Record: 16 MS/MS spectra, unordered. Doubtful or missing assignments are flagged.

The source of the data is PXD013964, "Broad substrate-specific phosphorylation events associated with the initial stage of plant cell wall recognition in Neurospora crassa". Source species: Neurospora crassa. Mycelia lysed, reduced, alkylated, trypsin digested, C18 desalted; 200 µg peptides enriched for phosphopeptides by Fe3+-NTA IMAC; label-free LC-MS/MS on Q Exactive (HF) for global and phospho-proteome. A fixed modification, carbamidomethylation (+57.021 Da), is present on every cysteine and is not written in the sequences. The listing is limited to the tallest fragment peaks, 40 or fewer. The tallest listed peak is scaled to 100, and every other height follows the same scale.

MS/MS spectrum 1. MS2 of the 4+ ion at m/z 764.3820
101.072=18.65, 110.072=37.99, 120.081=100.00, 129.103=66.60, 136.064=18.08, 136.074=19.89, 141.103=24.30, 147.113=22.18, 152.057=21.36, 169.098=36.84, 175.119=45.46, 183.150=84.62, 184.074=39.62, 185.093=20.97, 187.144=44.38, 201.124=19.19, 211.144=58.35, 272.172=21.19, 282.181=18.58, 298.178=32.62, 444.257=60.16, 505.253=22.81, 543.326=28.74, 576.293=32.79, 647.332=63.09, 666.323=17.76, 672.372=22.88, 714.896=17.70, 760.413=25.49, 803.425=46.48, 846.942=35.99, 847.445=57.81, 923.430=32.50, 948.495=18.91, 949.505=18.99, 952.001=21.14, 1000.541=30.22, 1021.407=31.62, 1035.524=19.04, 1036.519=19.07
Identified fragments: -
Candidates, best first: unknown

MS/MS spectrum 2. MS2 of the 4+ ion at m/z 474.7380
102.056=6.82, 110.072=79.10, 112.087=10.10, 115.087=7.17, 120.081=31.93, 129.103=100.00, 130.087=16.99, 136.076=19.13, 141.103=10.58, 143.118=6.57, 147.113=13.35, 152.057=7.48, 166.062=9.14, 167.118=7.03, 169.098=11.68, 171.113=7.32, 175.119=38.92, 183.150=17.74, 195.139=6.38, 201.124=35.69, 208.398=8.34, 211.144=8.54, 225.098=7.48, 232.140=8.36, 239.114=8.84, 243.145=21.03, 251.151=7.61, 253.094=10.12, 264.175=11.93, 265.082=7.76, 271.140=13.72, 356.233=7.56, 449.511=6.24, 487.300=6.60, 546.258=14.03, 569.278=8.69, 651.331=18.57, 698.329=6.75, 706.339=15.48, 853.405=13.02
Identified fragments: -
Candidates, best first: no confident match

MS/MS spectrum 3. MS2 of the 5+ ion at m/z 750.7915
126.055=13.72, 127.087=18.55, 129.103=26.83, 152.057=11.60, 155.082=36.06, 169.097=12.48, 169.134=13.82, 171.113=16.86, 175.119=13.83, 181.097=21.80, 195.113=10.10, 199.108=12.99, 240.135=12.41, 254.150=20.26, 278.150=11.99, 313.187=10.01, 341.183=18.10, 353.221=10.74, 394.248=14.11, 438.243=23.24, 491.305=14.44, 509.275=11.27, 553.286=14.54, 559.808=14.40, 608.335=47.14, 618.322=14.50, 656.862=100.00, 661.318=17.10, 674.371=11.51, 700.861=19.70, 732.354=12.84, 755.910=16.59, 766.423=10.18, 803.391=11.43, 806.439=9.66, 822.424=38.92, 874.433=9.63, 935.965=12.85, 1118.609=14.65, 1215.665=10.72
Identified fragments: -
Candidates, best first: no reliable match

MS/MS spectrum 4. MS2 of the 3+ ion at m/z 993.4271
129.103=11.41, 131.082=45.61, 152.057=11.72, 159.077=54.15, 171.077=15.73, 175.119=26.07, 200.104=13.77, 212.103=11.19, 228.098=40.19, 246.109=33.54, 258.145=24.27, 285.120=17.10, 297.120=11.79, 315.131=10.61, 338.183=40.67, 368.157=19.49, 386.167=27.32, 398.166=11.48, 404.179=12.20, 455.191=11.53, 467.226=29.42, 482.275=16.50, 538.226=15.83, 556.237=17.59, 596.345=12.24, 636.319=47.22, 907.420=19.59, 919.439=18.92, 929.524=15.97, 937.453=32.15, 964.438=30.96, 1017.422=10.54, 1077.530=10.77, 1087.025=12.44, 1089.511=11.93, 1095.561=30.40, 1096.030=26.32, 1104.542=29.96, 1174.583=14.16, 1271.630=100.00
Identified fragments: -
Candidates, best first: no reliable match

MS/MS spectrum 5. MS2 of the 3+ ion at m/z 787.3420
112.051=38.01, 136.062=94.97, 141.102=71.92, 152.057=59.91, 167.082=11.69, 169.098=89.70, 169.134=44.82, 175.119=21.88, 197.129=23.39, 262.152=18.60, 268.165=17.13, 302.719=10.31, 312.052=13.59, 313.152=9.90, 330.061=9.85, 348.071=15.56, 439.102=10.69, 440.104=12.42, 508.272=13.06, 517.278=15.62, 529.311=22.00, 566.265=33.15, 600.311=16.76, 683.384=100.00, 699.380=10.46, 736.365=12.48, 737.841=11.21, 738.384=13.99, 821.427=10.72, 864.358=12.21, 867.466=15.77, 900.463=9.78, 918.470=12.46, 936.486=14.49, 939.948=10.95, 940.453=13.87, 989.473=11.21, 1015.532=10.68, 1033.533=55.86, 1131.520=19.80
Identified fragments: -
Candidates, best first: unidentified

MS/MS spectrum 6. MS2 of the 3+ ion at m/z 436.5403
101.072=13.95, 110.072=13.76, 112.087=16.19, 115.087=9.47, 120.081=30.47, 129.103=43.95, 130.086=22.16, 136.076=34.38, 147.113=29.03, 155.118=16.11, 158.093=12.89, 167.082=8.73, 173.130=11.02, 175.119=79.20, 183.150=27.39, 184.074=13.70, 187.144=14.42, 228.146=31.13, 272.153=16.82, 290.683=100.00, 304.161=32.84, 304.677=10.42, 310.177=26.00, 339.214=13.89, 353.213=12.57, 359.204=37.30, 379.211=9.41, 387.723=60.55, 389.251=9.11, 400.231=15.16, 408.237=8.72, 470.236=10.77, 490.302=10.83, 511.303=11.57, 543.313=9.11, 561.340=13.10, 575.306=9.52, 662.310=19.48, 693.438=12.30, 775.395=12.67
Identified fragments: -
Candidates, best first: not identified

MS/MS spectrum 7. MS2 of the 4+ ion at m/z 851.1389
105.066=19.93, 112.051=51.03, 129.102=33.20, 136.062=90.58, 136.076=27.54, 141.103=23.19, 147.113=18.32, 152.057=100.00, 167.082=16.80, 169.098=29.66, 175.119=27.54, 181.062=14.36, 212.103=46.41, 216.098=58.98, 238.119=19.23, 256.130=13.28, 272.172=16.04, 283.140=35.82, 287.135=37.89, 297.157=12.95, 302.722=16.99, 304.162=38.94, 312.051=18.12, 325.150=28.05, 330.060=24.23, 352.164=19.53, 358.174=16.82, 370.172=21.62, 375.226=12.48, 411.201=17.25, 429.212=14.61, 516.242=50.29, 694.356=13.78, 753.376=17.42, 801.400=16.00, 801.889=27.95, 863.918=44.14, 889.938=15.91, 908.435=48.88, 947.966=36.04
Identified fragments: -
Candidates, best first: no reliable match

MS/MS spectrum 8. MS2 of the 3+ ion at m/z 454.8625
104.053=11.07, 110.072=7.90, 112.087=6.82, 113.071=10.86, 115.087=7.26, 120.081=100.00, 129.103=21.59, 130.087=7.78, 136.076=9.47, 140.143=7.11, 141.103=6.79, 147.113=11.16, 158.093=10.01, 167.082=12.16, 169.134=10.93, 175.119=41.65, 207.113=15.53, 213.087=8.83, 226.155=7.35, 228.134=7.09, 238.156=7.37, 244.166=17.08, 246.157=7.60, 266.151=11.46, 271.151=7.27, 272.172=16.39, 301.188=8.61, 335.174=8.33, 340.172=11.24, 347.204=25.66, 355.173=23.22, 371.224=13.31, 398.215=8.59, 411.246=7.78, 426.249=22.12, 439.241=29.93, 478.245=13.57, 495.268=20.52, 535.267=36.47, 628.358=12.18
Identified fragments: [(175.12, "y1+"), (246.16, "y2+"), (347.20, "y3+"), (478.25, "y4+"), (535.27, "y5+"), (158.09, "y1-NH3+"), (213.09, "b2-H2O+"), (104.05, "immonium M"), (112.09, "immonium R-NH3"), (120.08, "immonium F")]
Candidates, best first:
  ETS(+79.97)PVSFGMTAR (toss-up, 60%)
  ETSPVS(+79.97)FGMTAR (long shot, 15%)
  ET(+79.97)SPVSFGMTAR (long shot, 10%)
The site of the modification is ambiguous.

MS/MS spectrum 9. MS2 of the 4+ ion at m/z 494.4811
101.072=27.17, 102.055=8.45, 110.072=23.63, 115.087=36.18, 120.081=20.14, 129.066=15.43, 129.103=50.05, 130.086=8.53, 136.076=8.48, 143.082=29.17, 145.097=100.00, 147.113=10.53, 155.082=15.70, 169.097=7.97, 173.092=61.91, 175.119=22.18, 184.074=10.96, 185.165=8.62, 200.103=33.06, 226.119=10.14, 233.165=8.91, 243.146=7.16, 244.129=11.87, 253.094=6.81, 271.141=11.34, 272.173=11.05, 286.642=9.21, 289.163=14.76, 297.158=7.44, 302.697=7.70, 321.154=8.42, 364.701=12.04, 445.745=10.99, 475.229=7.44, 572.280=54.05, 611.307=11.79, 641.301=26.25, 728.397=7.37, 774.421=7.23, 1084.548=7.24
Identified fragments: -
Candidates, best first: no reliable match

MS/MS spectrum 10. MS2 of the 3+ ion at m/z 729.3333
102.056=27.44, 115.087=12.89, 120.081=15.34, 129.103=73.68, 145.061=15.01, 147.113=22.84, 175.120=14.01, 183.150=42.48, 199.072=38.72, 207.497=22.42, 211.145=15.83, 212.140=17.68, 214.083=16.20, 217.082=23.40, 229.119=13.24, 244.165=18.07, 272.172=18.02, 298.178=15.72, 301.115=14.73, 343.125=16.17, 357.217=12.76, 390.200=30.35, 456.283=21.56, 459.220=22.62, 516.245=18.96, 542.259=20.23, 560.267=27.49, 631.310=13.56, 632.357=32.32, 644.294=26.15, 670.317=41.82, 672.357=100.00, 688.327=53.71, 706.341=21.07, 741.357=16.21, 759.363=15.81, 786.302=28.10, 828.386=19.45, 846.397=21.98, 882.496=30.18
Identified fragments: [(147.11, "y1+"), (390.20, "y4+"), (786.30, "y8+"), (357.22, "b3+"), (456.28, "b4+"), (672.36, "b6+"), (882.50, "b8+"), (129.10, "y1-H2O+"), (459.22, "y5-H3PO4+"), (560.27, "y6-H3PO4+"), (631.31, "y7-H3PO4+"), (688.33, "y8-H3PO4+"), (759.36, "y9-H3PO4+"), (846.40, "y10-H3PO4+"), (211.15, "b2-NH3+"), (145.06, "internal SG"), (199.07, "internal SE-H2O"), (217.08, "internal SE"), (229.12, "internal VE"), (298.18, "internal PLS"), (102.06, "immonium E")]
Candidates, best first:
  KVEVSEPLSGSESAGATS(+79.97)GGEK (very likely, 90%)
  KVEVSEPLSGSESAGAT(+79.97)SGGEK (long shot, 5%)
The site of the modification is ambiguous.
Precursor error: -0.3 ppm | Order taken from the database: K1-E3, S5-E6, P7-L8, S9-A14, G15-S18, G19-E21

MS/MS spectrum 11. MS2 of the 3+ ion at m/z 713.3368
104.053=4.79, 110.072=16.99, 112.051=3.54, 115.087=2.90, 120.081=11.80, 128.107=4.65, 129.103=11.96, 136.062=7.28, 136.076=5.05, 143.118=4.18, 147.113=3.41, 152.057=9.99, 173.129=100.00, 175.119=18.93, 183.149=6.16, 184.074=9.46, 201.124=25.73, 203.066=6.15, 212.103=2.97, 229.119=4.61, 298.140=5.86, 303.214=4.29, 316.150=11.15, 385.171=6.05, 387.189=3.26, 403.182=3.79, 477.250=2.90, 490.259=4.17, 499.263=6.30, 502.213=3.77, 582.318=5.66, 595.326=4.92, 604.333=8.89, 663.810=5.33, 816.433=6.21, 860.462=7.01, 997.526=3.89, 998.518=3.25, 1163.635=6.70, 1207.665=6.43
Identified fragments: -
Candidates, best first: not identified

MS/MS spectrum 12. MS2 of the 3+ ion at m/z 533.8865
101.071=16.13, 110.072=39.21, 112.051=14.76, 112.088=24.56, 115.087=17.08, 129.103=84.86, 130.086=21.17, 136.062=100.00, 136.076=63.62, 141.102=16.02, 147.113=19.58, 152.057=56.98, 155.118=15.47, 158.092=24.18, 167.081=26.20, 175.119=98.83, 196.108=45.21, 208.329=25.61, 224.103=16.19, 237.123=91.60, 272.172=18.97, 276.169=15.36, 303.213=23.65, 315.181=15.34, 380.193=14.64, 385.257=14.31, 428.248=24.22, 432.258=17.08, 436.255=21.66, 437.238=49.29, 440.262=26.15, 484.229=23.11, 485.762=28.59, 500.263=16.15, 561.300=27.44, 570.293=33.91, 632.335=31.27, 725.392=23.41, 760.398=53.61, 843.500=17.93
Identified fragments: [(175.12, "y1+"), (303.21, "y2+"), (432.26, "y3+"), (561.30, "y4+"), (632.34, "y5+"), (760.40, "y7+"), (437.24, "y8++"), (158.09, "y1-NH3+"), (428.25, "y8-H2O++"), (500.26, "y10-H3PO4++"), (112.09, "immonium R-NH3"), (136.08, "immonium Y")]
Candidates, best first:
  T(+79.97)YTGGS(+79.97)IGAAEEKR (toss-up, 45%)
  TYT(+79.97)GGS(+79.97)IGAAEEKR (long shot, 30%)
  T(+79.97)YT(+79.97)GGSIGAAEEKR (long shot, 20%)
The site of the modification is ambiguous.

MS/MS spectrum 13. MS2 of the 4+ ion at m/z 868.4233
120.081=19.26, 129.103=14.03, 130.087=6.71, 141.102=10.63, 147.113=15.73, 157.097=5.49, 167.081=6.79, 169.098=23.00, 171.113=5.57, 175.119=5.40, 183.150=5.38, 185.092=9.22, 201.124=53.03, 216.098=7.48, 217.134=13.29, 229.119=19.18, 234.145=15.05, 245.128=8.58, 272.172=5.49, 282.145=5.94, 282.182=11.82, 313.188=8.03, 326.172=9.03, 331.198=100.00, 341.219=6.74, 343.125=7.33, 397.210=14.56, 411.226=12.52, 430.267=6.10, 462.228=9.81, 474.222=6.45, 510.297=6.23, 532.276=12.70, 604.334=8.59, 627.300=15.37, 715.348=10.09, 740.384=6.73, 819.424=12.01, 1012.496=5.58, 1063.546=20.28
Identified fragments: -
Candidates, best first: none found

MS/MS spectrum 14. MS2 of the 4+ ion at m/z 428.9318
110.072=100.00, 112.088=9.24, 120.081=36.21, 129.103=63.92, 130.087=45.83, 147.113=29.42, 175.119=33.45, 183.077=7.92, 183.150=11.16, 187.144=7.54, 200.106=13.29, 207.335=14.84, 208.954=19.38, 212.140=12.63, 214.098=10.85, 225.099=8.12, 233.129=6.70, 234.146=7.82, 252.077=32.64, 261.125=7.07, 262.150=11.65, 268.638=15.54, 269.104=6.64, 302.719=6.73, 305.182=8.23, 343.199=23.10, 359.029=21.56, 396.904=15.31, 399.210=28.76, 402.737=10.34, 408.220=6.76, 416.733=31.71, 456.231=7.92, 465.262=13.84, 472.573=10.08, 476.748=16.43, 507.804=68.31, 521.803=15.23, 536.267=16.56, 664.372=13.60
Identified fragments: -
Candidates, best first: no reliable match

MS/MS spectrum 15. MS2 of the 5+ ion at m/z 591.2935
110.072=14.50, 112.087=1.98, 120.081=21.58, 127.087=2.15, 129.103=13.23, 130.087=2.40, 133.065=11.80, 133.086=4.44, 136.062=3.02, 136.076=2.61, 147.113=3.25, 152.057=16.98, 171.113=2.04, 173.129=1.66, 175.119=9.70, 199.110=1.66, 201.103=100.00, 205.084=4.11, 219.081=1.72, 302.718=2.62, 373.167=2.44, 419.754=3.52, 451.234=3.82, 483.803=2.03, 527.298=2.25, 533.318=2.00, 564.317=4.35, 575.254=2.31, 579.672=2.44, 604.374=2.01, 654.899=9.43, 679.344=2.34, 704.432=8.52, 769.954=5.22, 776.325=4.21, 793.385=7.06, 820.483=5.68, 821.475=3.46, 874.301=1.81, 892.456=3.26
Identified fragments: -
Candidates, best first: no confident match

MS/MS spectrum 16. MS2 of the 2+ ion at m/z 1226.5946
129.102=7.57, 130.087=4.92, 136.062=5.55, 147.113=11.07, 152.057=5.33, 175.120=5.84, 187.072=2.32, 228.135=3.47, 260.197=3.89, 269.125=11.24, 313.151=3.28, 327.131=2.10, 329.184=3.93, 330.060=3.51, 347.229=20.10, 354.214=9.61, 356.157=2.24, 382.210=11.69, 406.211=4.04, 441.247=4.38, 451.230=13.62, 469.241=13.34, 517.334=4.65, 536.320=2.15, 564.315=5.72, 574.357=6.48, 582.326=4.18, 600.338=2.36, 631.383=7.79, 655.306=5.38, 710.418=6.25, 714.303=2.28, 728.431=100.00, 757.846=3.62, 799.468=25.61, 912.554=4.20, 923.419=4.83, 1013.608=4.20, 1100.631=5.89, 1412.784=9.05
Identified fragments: -
Candidates, best first: not identified